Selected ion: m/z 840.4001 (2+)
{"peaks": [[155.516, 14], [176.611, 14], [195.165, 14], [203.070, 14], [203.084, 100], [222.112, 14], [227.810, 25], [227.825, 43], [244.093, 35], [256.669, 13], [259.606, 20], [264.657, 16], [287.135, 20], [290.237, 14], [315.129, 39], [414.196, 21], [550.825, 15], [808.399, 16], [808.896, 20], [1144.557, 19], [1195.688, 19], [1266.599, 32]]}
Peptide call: AGDAVTNSAEKVENKM[Oxidation] 60%
Ion assignments:
ion	m/z
y11+	1266.599
b3+	244.093
b4+	315.129
b5+	414.196
a4+	287.135
precursor-CH4SO++	808.399
precursor-CH4SO++ isotope	808.896

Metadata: The peptides come from proteins digested with trypsin. Instrument of acquisition: Orbitrap Exploris 240.